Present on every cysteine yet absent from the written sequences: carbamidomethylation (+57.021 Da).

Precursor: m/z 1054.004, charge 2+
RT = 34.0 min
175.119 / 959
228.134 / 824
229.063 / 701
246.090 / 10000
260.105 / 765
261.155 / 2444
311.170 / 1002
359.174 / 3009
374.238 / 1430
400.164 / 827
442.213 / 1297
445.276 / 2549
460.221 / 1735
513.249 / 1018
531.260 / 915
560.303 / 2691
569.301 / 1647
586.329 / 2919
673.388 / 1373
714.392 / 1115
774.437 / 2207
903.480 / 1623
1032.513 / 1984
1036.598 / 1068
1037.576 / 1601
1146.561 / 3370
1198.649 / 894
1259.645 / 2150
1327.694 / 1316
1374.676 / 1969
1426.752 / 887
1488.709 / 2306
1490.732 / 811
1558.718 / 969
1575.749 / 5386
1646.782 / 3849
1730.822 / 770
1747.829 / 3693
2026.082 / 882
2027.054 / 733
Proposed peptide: MNITASNDLNEETLDALNK as its M+1 isotope, probability 0.99
Modified residues: none
Chemical formula: C86H144N24O35S
Theoretical neutral mass: 2104.9947 Da
Bond coverage: 16 of 18
Annotation:
261.155 → y2
374.238 → y3
445.276 → y4
560.303 → y5
673.388 → y6
774.437 → y7
903.480 → y8
1032.513 → y9
1146.561 → y10
1259.645 → y11
1374.676 → y12
1488.709 → y13
1575.749 → y14
1646.782 → y15
1747.829 → y16
246.090 → b2
359.174 → b3
460.221 → b4
531.260 → b5
1558.718 → y14-NH3
229.063 → b2-NH3
442.213 → b4-H2O
513.249 → b5-H2O
228.134 → internal NI

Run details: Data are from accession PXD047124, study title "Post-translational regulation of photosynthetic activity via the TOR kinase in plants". Sample: Nicotiana benthamiana. Sample conditions: material: leaf; treatment: vehicle (DMSO). Proteolytic enzyme: trypsin. Peptides were fragmented with HCD and the spectra were recorded on Q Exactive.